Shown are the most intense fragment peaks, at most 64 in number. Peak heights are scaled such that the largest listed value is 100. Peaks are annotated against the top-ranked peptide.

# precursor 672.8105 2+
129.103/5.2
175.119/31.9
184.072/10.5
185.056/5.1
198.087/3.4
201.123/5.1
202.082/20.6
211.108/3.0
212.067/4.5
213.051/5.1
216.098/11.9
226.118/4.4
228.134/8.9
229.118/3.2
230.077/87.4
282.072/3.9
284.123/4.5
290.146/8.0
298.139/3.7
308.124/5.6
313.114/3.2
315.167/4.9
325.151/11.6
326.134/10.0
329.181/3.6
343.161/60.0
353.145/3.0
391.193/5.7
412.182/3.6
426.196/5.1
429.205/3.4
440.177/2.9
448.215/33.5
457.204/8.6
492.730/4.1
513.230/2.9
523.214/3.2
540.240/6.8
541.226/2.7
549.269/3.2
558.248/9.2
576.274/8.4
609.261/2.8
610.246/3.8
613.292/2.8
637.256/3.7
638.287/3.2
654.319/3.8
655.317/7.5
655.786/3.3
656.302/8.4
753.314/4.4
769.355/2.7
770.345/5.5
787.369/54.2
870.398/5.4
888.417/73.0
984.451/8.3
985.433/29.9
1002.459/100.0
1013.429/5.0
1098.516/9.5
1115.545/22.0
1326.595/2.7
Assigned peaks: y1 at 175.12, int(NT-H2O) at 198.09, int(DL-CO) at 201.12, a2 at 202.08, b2-H2O at 212.07, b2-NH3 at 213.05, int(NT) at 216.10, int(PQ) at 226.12, int(LN) at 228.13, int(DL) at 229.12, b2 at 230.08, y2 at 290.15, a3 at 315.17, b3-H2O at 325.15, b3-NH3 at 326.13, int(LNT) at 329.18, b3 at 343.16, y3 at 391.19, b4-NH3 at 440.18, y4 at 448.22, b4 at 457.20, y9-H2O²⁺ at 492.73, b5-H2O at 540.24, b5-NH3 at 541.23, y10-H2O²⁺ at 549.27, b5 at 558.25, y5 at 576.27, y6-H2O at 655.32, y6-NH3 at 656.30, b7 at 769.36, y7-NH3 at 770.35, y7 at 787.37, y8-H2O at 870.40, y8 at 888.42, y9-H2O at 984.45, y9-NH3 at 985.43, y9 at 1002.46, y10-NH3 at 1098.52, y10 at 1115.55
Candidates, best first: {"NDLNTNPQGTDR": 0.99}
Formula: C52H85N19O23; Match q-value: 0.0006; Source protein: Uncharacterized protein (NVIE_016740, A0A060HS03); Residues: 856-867; Measured neutral mass: 1343.606 Da; Cleavage: one end was not made by the enzyme

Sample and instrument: The sample analysed here came from Nitrososphaera viennensis EN76. Recorded for this sample: strain: EN76; material: membrane fraction; medium: freshwater medium with ammonium chloride and pyruvate; setting: continuous bioreactor culture; extract: n-dodecyl-beta-D-maltoside solubilised membrane proteins, gel bands. Digestion was done with trypsin. The mass spectrometer used for acquisition was Q Exactive HF. These are deconvoluted peaks, so an ion of higher charge, the precursor included, can appear at its 1+ m/z.